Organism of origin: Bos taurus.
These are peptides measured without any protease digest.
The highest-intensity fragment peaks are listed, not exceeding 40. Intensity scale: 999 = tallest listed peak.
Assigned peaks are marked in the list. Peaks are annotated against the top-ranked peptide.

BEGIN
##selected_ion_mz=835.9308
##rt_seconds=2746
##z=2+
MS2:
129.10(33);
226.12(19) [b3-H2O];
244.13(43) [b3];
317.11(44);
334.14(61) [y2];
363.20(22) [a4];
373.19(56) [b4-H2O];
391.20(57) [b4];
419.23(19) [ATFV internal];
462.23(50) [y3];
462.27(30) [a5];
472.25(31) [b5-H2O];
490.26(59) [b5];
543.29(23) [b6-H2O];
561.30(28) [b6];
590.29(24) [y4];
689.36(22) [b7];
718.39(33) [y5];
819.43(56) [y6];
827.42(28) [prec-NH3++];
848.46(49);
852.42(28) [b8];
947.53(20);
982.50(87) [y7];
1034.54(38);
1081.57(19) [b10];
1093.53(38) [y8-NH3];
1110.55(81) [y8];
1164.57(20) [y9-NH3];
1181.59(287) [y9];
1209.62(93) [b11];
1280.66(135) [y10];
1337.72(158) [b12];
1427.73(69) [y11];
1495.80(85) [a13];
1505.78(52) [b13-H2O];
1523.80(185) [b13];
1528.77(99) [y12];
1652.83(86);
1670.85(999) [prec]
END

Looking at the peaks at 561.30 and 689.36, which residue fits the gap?
Gap: 128.06 | Match: glutamine (Q) | Residue mass: 128.06

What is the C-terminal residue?
The residue is glutamate (E).

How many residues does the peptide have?
14 amino acid residues.

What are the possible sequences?
AATFVAQYTKQKWE
Confidence: 99%

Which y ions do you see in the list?
y2, y3, y4, y5, y6, y7, y8, y9, y10, y11 and y12.